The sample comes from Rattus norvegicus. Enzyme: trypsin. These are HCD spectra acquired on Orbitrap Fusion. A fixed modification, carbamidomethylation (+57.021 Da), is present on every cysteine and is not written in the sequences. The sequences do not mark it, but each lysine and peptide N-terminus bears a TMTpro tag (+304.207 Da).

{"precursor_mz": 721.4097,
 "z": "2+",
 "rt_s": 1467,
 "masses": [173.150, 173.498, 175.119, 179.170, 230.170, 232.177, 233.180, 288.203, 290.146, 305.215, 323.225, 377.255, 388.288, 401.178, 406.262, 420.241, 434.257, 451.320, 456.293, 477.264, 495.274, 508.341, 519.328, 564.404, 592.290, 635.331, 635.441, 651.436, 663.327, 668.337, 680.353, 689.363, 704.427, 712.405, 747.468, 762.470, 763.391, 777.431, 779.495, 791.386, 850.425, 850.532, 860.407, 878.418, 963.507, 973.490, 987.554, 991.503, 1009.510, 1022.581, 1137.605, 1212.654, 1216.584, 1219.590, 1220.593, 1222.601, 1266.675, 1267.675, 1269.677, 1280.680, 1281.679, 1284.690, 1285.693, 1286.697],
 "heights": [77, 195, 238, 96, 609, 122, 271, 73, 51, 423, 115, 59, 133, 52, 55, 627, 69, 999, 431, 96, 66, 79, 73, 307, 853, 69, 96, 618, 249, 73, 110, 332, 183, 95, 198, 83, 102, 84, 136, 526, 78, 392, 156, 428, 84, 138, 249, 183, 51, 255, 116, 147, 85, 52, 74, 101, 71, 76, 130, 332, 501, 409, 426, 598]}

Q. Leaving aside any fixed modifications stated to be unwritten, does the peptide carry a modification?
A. Negative.

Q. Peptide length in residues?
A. Peptide length = 8 residues.

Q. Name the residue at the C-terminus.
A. Lysine (K).

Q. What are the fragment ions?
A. 451.320 = y1+, 564.404 = y2+, 651.436 = y3+, 779.495 = y4+, 850.532 = y5+, 1022.581 = y7+, 420.241 = b1+, 477.264 = b2+, 592.290 = b3+, 663.327 = b4+, 791.386 = b5+, 878.418 = b6+, 991.503 = b7+, 762.470 = y4-NH3+, 860.407 = b6-H2O+, 973.490 = b7-H2O+, 635.331 = a4+, 763.391 = a5+, 850.425 = a6+, 963.507 = a7+, 712.405 = prec-H2O++, 305.215 = tag ion

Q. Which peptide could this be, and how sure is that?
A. DGDAQSLK
Conf.: 0.99
Close rivals: none found

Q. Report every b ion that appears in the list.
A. b1, b2, b3, b4, b5, b6 and b7.